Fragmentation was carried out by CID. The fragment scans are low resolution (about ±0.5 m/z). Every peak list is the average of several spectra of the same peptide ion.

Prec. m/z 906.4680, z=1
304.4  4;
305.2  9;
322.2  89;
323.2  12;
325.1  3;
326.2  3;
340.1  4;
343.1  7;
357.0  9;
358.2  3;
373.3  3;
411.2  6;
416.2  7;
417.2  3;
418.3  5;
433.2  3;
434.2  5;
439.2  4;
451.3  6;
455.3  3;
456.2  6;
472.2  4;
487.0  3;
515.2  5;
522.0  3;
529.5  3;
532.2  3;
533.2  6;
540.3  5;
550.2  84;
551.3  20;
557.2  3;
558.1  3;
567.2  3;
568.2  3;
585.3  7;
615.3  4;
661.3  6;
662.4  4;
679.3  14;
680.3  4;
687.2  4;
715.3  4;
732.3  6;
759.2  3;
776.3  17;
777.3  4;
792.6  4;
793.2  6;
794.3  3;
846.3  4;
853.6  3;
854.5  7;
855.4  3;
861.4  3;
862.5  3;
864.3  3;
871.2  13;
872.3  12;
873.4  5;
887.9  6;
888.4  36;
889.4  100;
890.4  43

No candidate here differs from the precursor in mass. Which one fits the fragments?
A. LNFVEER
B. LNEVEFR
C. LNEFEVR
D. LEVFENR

B (LNEVEFR).

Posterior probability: 0.99
Ion assignments:
322.2  y2
550.2  y4
679.3  y5
357.0  b3
305.2  y2-NH3
776.3  y6-NH3
888.4  parent-H2O
889.4  parent-NH3
551.3  y4 M+1
680.3  y5 M+1
777.3  y6-NH3 M+1